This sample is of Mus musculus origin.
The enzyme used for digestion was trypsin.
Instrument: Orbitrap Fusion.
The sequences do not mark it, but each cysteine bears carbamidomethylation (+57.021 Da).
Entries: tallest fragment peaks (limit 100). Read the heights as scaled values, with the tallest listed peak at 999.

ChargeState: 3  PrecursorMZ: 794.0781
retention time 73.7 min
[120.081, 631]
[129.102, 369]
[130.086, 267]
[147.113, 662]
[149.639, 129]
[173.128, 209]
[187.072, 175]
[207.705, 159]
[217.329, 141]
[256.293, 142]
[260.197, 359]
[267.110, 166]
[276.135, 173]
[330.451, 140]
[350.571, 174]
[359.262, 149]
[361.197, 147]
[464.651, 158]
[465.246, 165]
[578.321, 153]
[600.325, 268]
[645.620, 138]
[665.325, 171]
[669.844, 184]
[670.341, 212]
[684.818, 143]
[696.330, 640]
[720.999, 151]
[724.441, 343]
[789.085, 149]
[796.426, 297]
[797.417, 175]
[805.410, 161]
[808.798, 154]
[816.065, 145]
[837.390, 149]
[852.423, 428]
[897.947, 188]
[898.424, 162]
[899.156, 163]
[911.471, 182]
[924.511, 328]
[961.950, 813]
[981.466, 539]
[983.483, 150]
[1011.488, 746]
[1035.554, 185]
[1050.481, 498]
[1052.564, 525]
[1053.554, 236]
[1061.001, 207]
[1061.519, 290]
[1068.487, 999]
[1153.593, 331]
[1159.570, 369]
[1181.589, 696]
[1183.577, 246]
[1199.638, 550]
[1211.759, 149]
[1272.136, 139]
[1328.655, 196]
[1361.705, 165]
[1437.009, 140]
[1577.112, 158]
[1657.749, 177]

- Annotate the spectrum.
  - y1 +K, 147.113
- y2 +L, 260.197
- y3 +V, 359.262
- y6 +HEV, 724.441
- y8 +EA, 924.511
- y9 +Q, 1052.564
- y10 +F, 1199.638
- y10++, 600.325
- b6, 696.330
- b8 +VG, 852.423
- b9 +E, 981.466
- b10 +S, 1068.487
- b11 +L, 1181.589
- b12 +F, 1328.655
- b17++, 961.950
- b18++ +V, 1011.488
- b19++ +V, 1061.001
- y1-H2O, 129.102
- y1-NH3, 130.086
- y9-NH3, 1035.554
- b10-H2O, 1050.481
- a11, 1153.593
- int(GE), 187.072
- int(HE), 267.110
- int(FQ), 276.135
- int(HEVV), 465.246
- F immonium, 120.081

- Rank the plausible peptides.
  [Gln->pyro-Glu]-QRVEAEVGESLFQEAHEVVLK
Conf.: 99%

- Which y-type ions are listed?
  y1, y2, y3, y6, y8, y9 and y10.

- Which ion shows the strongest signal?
  The peak at m/z 1068.487 is assigned to b10, which represents the first 10 residues (QRVEAEVGES), charge 1+.

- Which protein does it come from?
  Glutathione S-transferase theta-3 (Gstt3, Q99L20), residues 196 to 216.